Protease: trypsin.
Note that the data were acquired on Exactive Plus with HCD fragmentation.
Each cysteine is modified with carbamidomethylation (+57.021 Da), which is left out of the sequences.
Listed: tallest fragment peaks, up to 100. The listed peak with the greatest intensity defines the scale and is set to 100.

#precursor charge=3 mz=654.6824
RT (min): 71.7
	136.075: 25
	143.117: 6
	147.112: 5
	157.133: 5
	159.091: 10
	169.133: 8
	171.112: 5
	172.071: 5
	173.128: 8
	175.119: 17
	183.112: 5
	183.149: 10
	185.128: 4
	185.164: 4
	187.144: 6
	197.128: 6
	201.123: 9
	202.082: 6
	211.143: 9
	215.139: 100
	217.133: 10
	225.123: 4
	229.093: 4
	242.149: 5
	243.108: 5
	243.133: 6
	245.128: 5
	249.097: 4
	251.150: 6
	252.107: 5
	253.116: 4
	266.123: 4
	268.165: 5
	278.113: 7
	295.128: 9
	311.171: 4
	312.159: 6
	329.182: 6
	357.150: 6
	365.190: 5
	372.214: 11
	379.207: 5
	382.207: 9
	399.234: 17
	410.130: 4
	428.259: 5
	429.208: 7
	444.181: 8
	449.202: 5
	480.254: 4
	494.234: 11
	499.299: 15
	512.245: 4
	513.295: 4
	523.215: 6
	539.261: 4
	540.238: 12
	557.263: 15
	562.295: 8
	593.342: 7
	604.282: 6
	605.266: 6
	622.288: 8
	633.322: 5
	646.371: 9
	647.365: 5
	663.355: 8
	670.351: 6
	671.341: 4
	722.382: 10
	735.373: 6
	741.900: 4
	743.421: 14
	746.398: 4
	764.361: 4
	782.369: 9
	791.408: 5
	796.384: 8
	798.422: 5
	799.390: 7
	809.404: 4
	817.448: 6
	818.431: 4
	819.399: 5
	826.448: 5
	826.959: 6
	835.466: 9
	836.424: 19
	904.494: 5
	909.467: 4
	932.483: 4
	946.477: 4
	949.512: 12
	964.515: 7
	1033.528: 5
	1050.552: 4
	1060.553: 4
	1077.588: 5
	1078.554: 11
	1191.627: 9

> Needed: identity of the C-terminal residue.
Valine, written V.

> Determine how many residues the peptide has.
It has 17 residues.

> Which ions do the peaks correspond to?
215.139,y2
329.182,y3
836.424,y7
949.512,y8
1050.552,y9
201.123,b2
429.208,b4
557.263,b5
670.351,b6
799.390,b7
197.128,y2-18
311.171,y3-18
819.399,y7-17
932.483,y8-17
1033.528,y9-17
183.112,b2-18
539.261,b5-18
540.238,b5-17
782.369,b7-17
173.128,a2
357.150,int(NNQ)
379.207,int(IQH)
444.181,int(SNNQ)
480.254,int(TIQH)
494.234,int(HLEN)

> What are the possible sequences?
1. ISNNQLEITIQHLENPV (prob. 99%)